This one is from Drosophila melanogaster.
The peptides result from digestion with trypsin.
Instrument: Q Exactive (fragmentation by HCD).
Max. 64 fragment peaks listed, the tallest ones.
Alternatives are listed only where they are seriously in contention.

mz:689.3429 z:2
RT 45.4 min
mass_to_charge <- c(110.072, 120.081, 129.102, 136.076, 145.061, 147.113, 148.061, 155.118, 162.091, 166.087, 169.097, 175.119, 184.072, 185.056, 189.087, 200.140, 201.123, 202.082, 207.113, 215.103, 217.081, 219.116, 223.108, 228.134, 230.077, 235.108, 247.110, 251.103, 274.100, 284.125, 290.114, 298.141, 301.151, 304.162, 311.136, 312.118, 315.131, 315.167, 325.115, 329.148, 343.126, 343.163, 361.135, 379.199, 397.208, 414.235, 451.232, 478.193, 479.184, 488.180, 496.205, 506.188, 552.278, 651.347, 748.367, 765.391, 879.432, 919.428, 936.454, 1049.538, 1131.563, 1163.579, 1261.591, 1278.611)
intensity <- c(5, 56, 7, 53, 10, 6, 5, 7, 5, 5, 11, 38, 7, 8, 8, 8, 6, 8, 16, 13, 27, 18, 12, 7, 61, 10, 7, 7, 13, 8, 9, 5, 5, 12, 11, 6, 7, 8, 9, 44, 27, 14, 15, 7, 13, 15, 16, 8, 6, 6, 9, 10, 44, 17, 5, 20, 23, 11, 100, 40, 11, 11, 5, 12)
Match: VN[Deamidated]NLGNNVTFER (prob. 0.99)
Modifications: deamidation on N2
Chemical formula: C58H92N18O21
Calculated mass: 1376.6684 Da
Explained intensity: 59%
Bonds covered: 11 of 11
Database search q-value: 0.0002
Residues the ladder does not order: none
What each peak is:
175.119  y1
304.162  y2
451.232  y3
552.278  y4
651.347  y5
765.391  y6
879.432  y7
936.454  y8
1049.538  y9
1163.579  y10
1278.611  y11
215.103  b2
329.148  b3
748.367  y6-NH3
919.428  y8-NH3
1261.591  y11-NH3
311.136  b3-H2O
312.118  b3-NH3
301.151  a3
200.140  internal NL-CO
201.123  internal VT
202.082  internal N[Deamidated]N-CO
228.134  internal NL
230.077  internal N[Deamidated]N
315.167  internal NVT
343.163  internal N[Deamidated]NL
120.081  imm F